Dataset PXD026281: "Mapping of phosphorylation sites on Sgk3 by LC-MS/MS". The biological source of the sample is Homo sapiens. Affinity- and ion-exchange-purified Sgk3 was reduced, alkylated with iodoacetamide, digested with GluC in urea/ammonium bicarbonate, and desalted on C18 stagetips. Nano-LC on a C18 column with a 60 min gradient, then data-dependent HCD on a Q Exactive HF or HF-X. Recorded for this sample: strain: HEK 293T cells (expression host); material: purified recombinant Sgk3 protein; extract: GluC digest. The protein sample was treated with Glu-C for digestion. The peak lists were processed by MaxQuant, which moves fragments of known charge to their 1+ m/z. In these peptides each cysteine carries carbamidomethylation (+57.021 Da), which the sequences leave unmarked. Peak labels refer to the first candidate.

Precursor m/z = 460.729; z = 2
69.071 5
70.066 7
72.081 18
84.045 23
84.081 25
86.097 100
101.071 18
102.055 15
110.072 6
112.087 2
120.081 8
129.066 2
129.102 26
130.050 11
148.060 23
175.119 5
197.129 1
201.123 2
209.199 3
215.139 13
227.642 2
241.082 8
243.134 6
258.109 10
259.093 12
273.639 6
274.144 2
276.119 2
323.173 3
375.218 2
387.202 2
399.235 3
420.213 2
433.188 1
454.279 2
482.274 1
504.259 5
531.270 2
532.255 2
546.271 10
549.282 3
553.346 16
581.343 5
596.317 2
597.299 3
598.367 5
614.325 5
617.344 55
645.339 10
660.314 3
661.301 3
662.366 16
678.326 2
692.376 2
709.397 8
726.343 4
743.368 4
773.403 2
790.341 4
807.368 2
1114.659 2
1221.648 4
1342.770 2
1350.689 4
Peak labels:
148.060,y1
276.119,y2
678.326,y5
807.368,y6
243.134,b2
399.235,b3
546.271,b4
273.639,b4 2+
645.339,b5
323.173,b5 2+
773.403,b6
387.202,b6 2+
130.050,y1-H2O
258.109,y2-H2O
259.093,y2-NH3
614.325,y5-CH4SO
660.314,y5-H2O
661.301,y5-NH3
743.368,y6-CH4SO
790.341,y6-NH3
482.274,b4-CH4SO
581.343,b5-CH4SO
709.397,b6-CH4SO
215.139,a2
617.344,a5
433.188,ERM(+15.99) internal
531.270,RM(+15.99)VQ internal
532.255,ERM(+15.99)V internal
72.081,immonium V
84.045,immonium E-H2O
86.097,immonium L/I
101.071,immonium Q
102.055,immonium E
112.087,immonium R-NH3
Proposed peptides:
* IERM(+15.99)VQE (prob. 0.90)
Elemental formula: C37H65N11O14S | Share of listed intensity explained: 69% | Bonds covered: 6 of 6 | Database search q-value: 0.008 | Order taken from the database: none